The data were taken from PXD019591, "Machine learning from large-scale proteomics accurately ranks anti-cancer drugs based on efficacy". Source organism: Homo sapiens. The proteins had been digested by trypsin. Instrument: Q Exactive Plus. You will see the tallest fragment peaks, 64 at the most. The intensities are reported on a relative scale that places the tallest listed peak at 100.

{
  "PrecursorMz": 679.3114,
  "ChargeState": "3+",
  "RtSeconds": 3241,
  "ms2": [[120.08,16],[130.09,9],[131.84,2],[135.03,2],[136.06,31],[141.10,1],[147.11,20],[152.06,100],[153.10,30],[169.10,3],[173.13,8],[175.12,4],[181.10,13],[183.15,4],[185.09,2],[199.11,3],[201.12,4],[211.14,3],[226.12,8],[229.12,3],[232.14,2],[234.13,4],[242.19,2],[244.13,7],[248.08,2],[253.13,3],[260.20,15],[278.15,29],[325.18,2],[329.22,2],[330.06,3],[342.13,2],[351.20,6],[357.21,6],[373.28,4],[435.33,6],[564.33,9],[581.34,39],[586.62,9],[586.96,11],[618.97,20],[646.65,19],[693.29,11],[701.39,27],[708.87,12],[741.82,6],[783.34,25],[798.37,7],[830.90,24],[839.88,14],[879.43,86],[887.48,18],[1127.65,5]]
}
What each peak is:
* 120.08 = Imm-F
* 130.09 = y1-NH3
* 141.10 = int. PA-CO
* 147.11 = y1
* 169.10 = int. PA
* 181.10 = b2-H3PO4
* 242.19 = y2-H2O
* 260.20 = y2
* 278.15 = b3-H3PO4
* 342.13 = int. PED
* 373.28 = y3
* 564.33 = y10(2+)
* 586.62 = y15(3+)
* 586.96 = y15(3+)+i
* 618.97 = y16(3+)
* 646.65 = prec-H3PO4(3+)
* 708.87 = y12(2+)
* 783.34 = b14-H3PO4(2+)
* 830.90 = y14(2+)
* 839.88 = b15-H3PO4(2+)
* 879.43 = y15(2+)
* 1127.65 = y10
Top hit: T(ph)PPEDC(cam)EGPFRPAEILK (good)
Elemental formula: C86H135N22O31PS | Calculated mass: 2034.9122 Da | Precursor error: +0.1 ppm | Bond coverage: 8 of 16 | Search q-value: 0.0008 | Precursor neutral mass: 2034.912 Da | Residues whose order the peaks leave open: E4-D5, C6-E7, G8-E14